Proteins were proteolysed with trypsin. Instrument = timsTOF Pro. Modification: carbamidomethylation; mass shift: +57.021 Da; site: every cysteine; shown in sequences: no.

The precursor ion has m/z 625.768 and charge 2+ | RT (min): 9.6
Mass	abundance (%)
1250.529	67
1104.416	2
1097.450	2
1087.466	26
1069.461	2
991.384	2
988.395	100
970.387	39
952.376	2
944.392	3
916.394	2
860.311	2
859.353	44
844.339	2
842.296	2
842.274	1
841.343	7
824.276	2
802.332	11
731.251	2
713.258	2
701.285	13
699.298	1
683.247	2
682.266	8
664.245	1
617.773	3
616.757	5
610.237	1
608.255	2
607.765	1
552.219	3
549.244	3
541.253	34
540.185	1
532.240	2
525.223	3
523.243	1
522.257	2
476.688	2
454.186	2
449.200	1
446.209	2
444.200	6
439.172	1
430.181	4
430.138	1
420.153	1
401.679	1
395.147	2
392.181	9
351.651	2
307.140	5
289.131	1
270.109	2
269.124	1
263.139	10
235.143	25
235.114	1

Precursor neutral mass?
Neutral mass = 2 × (m/z − 1.00728) = 1249.521 Da.

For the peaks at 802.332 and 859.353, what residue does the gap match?
With a residue mass of 57.021, glycine (G) matches the gap of 57.021.

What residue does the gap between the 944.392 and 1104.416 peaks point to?
The separation is 160.024, consistent with cysteine (C) with carbamidomethylation at residue mass 160.031.

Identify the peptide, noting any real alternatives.
1. YVEGTCPHCK: 0.99

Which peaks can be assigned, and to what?
- y8, 988.395
- prec, 1250.529
- y7, 859.353
- y8-H2O, 970.387
- y4, 541.253
- y9, 1087.466
- a2, 235.143
- y5, 701.285
- y6, 802.332
- b2, 263.139
- b3, 392.181
- y7-H2O, 841.343
- y3, 444.200
- y2, 307.140
- prec-H2O 2+, 616.757
- y7 2+, 430.181
- b8, 944.392
- internal CPH, 395.147
- y9-H2O, 1069.461
- b9, 1104.416
- b5-H2O, 532.240
- a8, 916.394
- b4, 449.200
- y4-H2O, 523.243
- y2-H2O, 289.131

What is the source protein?
Methionine--tRNA ligase (metG, B8H5U4), residues 138 to 147.

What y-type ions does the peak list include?
y2, y3, y4, y5, y6, y7, y8 and y9.

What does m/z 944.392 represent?
The ion observed at m/z 944.392 is b8. It represents the first 8 residues (YVEGTCPH), charge 1+.